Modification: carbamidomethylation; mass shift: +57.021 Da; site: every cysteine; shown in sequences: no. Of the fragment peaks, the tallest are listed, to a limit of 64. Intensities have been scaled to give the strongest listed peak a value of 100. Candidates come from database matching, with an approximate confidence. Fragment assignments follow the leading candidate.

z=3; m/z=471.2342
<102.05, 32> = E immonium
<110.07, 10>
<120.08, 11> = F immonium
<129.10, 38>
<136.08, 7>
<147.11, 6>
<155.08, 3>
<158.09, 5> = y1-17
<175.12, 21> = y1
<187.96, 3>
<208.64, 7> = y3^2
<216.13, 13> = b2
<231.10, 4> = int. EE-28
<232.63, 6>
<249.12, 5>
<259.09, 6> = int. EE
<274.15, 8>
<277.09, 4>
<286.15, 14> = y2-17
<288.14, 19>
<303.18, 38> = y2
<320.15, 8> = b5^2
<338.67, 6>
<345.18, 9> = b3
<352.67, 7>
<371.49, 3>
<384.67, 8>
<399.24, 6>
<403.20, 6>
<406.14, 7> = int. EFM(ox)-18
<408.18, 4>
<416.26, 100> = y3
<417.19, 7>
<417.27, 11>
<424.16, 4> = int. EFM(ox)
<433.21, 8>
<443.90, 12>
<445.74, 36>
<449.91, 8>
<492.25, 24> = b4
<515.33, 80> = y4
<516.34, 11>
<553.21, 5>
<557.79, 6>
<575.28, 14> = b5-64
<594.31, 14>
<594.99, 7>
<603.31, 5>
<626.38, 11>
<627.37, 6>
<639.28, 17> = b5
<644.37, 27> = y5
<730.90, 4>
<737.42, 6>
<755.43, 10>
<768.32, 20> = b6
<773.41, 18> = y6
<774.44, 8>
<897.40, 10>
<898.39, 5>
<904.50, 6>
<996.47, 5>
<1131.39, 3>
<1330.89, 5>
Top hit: SKEFM(ox)EEVIQR
Match probability: 99%
Alternative assignments: none
Mods: oxidation on M5
Molecular formula: C60H98N16O21S
Matched intensity: 57%
Bond coverage: 9 of 10
From protein: von Willebrand factor (VWF, P04275)
Organism: Homo sapiens
Neutral mass: 1410.681 Da
Residues whose order the peaks leave open: S1-K2

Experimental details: Organism of origin: Homo sapiens. Digestion was done with trypsin. Ion dissociation was performed by HCD.